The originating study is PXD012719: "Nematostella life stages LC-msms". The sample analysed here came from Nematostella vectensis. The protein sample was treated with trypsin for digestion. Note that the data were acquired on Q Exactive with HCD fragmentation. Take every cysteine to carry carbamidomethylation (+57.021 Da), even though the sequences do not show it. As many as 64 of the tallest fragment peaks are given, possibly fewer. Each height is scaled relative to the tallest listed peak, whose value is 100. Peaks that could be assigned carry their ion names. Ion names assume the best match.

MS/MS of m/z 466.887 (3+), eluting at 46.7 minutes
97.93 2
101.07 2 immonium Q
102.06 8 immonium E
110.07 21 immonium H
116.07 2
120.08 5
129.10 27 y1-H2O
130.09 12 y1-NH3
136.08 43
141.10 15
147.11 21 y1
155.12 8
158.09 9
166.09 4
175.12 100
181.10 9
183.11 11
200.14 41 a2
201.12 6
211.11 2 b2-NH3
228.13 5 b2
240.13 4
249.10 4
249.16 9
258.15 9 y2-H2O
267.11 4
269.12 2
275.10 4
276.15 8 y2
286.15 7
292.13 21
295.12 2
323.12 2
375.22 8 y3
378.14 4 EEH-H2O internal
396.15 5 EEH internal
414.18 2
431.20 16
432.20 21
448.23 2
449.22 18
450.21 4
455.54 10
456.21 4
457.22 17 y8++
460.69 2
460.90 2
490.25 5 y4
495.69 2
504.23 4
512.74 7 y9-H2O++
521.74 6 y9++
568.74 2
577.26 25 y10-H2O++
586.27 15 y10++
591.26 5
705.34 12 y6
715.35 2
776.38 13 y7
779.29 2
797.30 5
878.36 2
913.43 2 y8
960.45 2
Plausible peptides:
#1 NIEEHASQDVEK (very high)
PTMs: none
Calculated monoisotopic mass: 1397.6423 Da
Share of listed intensity explained: 42%
Bonds covered: 9 of 11
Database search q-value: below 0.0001
Protein match: Ras-related protein Rab-8A (NEMVEDRAFT_v1g166681, A7S5I6)